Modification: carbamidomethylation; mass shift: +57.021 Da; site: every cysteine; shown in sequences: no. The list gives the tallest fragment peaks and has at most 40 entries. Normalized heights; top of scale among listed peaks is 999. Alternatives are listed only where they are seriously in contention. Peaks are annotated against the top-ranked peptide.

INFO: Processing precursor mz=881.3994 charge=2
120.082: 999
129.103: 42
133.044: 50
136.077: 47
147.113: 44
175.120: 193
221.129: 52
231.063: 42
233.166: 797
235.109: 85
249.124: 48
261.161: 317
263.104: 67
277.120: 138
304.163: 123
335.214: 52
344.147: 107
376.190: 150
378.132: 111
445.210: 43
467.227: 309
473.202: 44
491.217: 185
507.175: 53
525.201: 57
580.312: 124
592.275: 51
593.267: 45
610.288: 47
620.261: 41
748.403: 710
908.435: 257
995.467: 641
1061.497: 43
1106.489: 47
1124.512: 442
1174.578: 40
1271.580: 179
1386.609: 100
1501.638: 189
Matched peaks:
- 175.120: y1 +R
- 304.163: y2 +Q[+0.9840]
- 467.227: y3 +Y
- 580.312: y4 +L
- 748.403: y6 +PA
- 908.435: y7 +C
- 995.467: y8 +S
- 1124.512: y9 +E
- 1271.580: y10 +F
- 1386.609: y11 +D
- 1501.638: y12 +D
- 261.161: b2 +FL
- 376.190: b3 +D
- 491.217: b4 +D
- 473.202: b4-H2O
- 233.166: a2
- 231.063: int. DD
- 235.109: int. DF-CO
- 249.124: int. FE-CO
- 263.104: int. DF
- 277.120: int. FE
- 344.147: int. LDD
- 378.132: int. DDF
- 507.175: int. DDFE
- 120.082: immonium F
- 133.044: immonium C(cam)
- 136.077: immonium Y
Shortlist:
  FLDDFESCPALYQ[+0.9840]R (almost certain, 99%)
Elemental formula: C79H112N18O26S
Cleavages seen: 11 of 13
Source protein: Gamma-glutamylaminecyclotransferase (GGACT, Q9BVM4)
Protein positions: 77-90
Stretches of unproven order: F1-L2, P9-A10

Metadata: The sample comes from Homo sapiens. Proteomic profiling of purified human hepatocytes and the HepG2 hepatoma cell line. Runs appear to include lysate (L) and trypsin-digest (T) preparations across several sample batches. Conditions of this sample: method: Q Exactive, LC-MS/MS. Proteins were proteolysed with trypsin. The peptide ions were fragmented by HCD.